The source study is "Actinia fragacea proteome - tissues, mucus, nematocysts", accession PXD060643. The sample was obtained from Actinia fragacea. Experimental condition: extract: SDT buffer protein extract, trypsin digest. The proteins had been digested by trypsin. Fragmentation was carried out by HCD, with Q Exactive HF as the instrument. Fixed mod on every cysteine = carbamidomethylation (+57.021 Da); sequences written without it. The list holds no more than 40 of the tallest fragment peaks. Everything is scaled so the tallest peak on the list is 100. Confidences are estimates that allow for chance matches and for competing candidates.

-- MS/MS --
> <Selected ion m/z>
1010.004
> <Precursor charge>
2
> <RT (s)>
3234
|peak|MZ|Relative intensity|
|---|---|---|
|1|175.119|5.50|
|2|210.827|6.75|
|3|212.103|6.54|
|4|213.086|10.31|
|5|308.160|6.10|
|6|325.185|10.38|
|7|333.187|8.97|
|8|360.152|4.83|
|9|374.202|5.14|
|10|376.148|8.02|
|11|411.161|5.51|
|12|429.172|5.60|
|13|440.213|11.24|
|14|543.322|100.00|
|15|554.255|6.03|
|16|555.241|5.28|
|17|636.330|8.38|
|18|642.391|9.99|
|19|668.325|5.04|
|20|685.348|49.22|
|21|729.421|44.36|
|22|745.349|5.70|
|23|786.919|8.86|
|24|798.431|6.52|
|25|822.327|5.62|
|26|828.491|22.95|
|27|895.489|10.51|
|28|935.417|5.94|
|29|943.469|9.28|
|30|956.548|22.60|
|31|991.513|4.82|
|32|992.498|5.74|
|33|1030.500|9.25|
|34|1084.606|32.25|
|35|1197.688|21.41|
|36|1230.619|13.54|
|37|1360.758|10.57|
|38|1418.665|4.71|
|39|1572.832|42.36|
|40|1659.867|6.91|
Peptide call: SSGGASPDYLQQVSVPIASR - almost certain, 99%
Calculated monoisotopic mass: 2018.0069 Da; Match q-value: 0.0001; Measured neutral mass: 2017.993 Da; Order taken from the database: S1-A5, P7-D8, P16-I17, A18-S19
Fragment assignments:
mz,ion
175.119,y1
213.086,int(PD)
333.187,y3
360.152,b5
376.148,int(PDY)
429.172,b6-18
543.322,y5
642.391,y6
729.421,y7
745.349,int(PDYLQQ)
786.919,y14^2+
822.327,b9
828.491,y8
935.417,b10
956.548,y9
1084.606,y10
1197.688,y11
1360.758,y12
1572.832,y14
1659.867,y15